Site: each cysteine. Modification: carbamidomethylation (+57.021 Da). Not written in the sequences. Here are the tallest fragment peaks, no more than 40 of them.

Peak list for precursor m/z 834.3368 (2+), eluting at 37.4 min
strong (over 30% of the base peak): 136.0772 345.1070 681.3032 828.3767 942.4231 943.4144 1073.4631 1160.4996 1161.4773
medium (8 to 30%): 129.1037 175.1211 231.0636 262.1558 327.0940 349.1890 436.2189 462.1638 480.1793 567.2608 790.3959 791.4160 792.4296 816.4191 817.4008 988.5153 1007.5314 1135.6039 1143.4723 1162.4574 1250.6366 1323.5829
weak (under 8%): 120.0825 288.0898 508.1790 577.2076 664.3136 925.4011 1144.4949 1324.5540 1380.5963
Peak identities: [(120.0825, "immonium F"), (136.0772, "immonium Y"), (175.1211, "y1+"), (231.0636, "b2+"), (262.1558, "y2+"), (288.0898, "b3+"), (327.0940, "b4-H2O+"), (345.1070, "b4+"), (349.1890, "y3+"), (436.2189, "y4+"), (480.1793, "a5+"), (508.1790, "b5+"), (567.2608, "y5+"), (681.3032, "y6+"), (828.3767, "y7+"), (925.4011, "y8-NH3+"), (942.4231, "y8+"), (1073.4631, "y9+"), (1143.4723, "y10-NH3+"), (1160.4996, "y10+"), (1323.5829, "y11+"), (1380.5963, "y12+")]
Call: DDGGYSMNFNMSSSR
Estimated probability: 99%
Could also be: none in contention
Formula: C66H98N20O27S2 | Theoretical neutral mass: 1666.6352 Da | Precursor error: +14.3 ppm | Matched intensity: 66% | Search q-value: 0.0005 | Specificity: one end was not made by the enzyme | Residues the ladder does not order: none

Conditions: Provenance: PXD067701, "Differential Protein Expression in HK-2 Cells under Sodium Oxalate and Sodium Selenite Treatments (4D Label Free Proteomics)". Species of origin: Homo sapiens. Recorded for this sample: strain: HK-2; material: cells. Protease used: trypsin. Spectra were recorded on Q Exactive using HCD fragmentation.